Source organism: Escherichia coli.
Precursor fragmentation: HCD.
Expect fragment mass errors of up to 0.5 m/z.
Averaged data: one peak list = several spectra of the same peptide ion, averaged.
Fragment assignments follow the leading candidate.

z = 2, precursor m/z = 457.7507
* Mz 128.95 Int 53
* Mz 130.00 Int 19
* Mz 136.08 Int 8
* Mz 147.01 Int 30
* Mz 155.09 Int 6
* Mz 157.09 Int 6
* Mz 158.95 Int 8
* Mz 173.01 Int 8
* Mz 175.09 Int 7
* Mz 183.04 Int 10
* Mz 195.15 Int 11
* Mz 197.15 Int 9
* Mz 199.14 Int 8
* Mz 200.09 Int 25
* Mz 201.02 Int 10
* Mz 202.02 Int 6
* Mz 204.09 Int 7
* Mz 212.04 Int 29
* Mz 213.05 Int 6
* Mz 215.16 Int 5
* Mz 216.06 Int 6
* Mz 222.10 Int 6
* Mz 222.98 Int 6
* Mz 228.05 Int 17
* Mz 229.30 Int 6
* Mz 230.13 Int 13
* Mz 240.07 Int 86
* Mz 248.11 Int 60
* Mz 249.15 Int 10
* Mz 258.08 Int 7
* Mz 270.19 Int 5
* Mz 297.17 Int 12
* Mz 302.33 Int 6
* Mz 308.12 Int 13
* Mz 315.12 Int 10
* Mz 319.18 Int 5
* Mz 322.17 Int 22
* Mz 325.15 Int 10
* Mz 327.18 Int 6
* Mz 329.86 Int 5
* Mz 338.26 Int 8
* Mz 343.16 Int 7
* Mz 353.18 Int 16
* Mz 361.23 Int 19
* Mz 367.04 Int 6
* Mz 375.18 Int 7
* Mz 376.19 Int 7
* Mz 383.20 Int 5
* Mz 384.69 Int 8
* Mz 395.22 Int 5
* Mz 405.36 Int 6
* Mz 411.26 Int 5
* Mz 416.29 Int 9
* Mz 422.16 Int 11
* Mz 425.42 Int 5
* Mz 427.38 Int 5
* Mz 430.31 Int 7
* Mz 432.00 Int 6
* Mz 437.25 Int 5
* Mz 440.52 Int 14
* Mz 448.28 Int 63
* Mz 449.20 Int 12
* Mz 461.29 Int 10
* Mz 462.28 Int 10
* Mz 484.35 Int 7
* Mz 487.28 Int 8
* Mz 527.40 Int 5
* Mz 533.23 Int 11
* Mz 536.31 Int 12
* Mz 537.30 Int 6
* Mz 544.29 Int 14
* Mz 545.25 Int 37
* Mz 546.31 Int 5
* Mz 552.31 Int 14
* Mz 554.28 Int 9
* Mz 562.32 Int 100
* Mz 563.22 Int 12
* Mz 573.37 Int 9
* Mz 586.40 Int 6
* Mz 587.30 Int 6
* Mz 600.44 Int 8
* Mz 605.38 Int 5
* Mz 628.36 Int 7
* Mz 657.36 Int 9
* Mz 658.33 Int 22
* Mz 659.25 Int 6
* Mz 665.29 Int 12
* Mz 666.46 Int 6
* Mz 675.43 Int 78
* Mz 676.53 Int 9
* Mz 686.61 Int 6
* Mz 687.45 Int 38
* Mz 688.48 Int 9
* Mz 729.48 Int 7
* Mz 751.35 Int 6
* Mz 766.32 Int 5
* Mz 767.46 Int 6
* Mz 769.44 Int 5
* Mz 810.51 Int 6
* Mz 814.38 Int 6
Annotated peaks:
- y1 +K, 147.01
- y2 +T, 248.11
- y3 +L, 361.23
- y4 +S, 448.28
- y5 +N, 562.32
- y6 +L, 675.43
- y6++, 338.26
- b2 +Q(-17.03)Q, 240.07
- b3 +L, 353.18
- b5 +NS, 554.28
- y2-H2O, 230.13
- y4-H2O, 430.31
- y5-H2O, 544.29
- y5-NH3, 545.25
- y6-H2O, 657.36
- y6-NH3, 658.33
- b2-H2O, 222.10
- b2-NH3, 222.98
- b5-H2O, 536.31
- b7-NH3, 751.35
- a2, 212.04
- a3, 325.15
- y5-NH3 isotope, 546.31
- y5 isotope, 563.22
- y6-NH3 isotope, 659.25
- y6 isotope, 676.53
Peptide: Q(-17.03)QLNSLTK
Reliability: 0.99
PTMs: cyclisation to pyroglutamate on Q1 | Chemical formula: C39H67N11O14 | Matched intensity: 50% | Bonds covered: 6 of 7 | Taxon: Escherichia coli